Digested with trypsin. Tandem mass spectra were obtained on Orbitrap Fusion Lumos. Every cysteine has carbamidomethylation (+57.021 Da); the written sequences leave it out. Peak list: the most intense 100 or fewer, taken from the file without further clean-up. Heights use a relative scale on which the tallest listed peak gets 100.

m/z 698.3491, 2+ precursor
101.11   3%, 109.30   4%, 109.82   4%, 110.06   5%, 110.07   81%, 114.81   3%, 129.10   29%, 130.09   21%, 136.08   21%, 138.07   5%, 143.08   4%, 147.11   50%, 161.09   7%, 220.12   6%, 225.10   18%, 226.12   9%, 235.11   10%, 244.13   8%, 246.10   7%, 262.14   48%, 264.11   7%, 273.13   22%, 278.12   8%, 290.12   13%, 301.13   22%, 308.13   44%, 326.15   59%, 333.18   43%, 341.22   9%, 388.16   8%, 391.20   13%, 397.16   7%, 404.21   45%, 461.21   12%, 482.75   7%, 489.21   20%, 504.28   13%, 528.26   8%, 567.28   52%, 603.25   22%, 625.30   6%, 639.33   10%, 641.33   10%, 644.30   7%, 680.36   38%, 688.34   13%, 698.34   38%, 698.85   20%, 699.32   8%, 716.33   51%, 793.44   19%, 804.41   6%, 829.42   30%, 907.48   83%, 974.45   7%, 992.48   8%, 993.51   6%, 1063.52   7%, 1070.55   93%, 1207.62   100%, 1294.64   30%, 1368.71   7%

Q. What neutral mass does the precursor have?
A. 1394.684 Da = 2 × (m/z − 1.00728).

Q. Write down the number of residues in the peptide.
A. Residues: 12.

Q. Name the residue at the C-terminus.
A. It is lysine (K).

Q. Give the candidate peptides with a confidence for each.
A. TSHYNILYAADK (confidence 0.99)

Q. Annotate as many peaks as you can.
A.
ion	m/z
y10	1207.62
y9	1070.55
y8	907.48
Imm-H	110.07
b3	326.15
y5	567.28
b6	716.33
y1	147.11
y2	262.14
y4	404.21
b3-H2O	308.13
y3	333.18
y6	680.36
b7	829.42
y11	1294.64
y1-H2O	129.10
int(HY-CO)	273.13
b5	603.25
int(HY)	301.13
y1-NH3	130.09
Imm-Y	136.08
b4	489.21
y7	793.44
int(SH)	225.10
int(YNIL)	504.28
int(YNI)	391.20
a6	688.34
a4	461.21
int(YA)	235.11
int(NIL)	341.22
y2-H2O	244.13
int(SHY)	388.16
b8	992.48
a2	161.09
b9	1063.52
b11++	625.30
int(AA)	143.08
Imm-K	101.11

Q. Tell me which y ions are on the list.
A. y1, y2, y3, y4, y5, y6, y7, y8, y9, y10 and y11.

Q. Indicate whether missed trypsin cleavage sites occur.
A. No site was missed.

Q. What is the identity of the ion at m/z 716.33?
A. Peak m/z 716.33 -> b6: the first 6 residues (TSHYNI), charge 1+.